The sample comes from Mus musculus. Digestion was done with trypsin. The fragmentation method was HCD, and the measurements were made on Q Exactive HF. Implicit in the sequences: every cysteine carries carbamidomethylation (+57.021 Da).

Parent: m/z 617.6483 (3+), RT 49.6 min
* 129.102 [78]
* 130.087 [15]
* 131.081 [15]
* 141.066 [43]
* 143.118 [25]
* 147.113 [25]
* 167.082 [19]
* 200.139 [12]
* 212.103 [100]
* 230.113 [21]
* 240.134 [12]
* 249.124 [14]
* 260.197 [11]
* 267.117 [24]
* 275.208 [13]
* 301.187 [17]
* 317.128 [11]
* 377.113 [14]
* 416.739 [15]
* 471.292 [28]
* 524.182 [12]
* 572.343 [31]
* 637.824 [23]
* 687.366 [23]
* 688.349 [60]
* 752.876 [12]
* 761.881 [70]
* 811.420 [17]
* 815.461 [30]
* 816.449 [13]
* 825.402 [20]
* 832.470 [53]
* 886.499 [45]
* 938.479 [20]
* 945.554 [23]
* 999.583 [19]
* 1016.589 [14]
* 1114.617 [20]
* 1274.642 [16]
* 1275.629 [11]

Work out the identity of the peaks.
147.113 = y1 +K, 260.197 = y2 +I, 471.292 = y4 +PN, 572.343 = y5 +T, 687.366 = y6 +D, 815.461 = y7 +K, 886.499 = y8 +A, 999.583 = y9 +I, 1114.617 = y10 +D, 1274.642 = y11 +C, 637.824 = y11++, 688.349 = y12++ +T, 761.881 = y13++ +F, 811.420 = y14++ +V, 230.113 = b3 +GTA, 129.102 = y1-H2O, 130.087 = y1-NH3, 752.876 = y13-H2O++, 141.066 = b2-H2O, 212.103 = b3-H2O, 131.081 = a2, 200.139 = int(AK), 249.124 = int(FT), 377.113 = int(TCD), 524.182 = int(FTCD)

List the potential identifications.
GTAVFTCDIAKDTPNIK
Conf.: 0.99

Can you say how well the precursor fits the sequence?
Theory gives m/z 617.6487; the error is then -0.7 ppm.

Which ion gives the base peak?
m/z 212.103 is assigned as b3-H2O, that is, the first 3 residues (GTA), charge 1+ after loss of water.

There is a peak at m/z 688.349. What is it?
Ion: y12++. m/z: 688.349. Corresponds to the last 12 residues (TCDIAKDTPNIK), charge 2+.